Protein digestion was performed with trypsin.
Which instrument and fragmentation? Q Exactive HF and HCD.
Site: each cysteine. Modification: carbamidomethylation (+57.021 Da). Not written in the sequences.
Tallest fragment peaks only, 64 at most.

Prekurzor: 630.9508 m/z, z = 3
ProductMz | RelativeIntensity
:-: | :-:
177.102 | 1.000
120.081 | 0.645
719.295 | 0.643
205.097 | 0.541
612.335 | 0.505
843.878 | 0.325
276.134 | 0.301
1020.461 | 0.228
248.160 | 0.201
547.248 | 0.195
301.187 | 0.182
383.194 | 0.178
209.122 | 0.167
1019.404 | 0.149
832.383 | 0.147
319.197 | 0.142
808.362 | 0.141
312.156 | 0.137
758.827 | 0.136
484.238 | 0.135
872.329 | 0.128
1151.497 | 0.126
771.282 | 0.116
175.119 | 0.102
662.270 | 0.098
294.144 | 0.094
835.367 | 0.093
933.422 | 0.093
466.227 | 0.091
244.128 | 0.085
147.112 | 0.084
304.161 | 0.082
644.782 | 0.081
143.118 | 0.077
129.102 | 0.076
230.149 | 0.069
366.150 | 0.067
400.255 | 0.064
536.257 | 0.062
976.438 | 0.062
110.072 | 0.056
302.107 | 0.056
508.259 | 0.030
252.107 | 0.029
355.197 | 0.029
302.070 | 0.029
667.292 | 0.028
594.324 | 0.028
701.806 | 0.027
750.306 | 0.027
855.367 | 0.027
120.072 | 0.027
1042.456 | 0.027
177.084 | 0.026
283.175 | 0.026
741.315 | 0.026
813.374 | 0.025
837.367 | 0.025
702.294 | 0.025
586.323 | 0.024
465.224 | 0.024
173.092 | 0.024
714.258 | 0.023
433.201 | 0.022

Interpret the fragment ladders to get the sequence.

With a charge of 3+, the precursor at m/z 630.9508 amounts to 1889.831 Da as a neutral molecule.

y ladder from the C-terminus, baseline water + proton = 19.018:
y1 175.119: +156.101 = R
y2 304.161: +129.042 = E
y3 433.201: +129.040 = E
y4 547.248: +114.047 = N
y5 662.270: +115.022 = D
y6 719.295: +57.025 = G
y7 832.383: +113.088 = L/I
y8 933.422: +101.039 = T
y9 1020.461: +87.039 = S
y10 1151.497: +131.036 = M
From the last y ion to the intact peptide (MH+): 739.34 = a stretch of undetermined residues

In the b series, reading runs from the N-terminus and begins at a proton (1.007):
b2 205.097: +204.090 = a gap that could be F + G
b3 276.134: +71.037 = A

b 276.134 plus y 1151.497 differs from the neutral mass plus two protons by 464.21 = a stretch of undetermined residues

What the steps support is [204.090 Da]A[464.21 Da]MSTLGDNEER; they leave the rest open. Each L may be isoleucine.

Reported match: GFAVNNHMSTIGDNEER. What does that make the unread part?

204.090 Da is GF, whose residues add up to 204.090.
464.21 Da is VNNH, whose residues add up to 464.213.
Total: 1889.833 Da calculated, 1889.831 Da from the precursor.

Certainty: near certain, 99%
Fragment ions:
110.072  imm H
120.081  imm F
175.119  y1
177.102  a2
205.097  b2
252.107  internal NH
276.134  b3
304.161  y2
366.150  internal NNH
433.201  y3
465.224  internal VNNH
547.248  y4
644.782  y11(2+)
662.270  y5
701.806  y12(2+)
719.295  y6
750.306  y13-17(2+)
758.827  y13(2+)
808.362  y14(2+)
832.383  y7
835.367  y15-17(2+)
843.878  y15(2+)
933.422  y8
1020.461  y9
1042.456  b10-17
1151.497  y10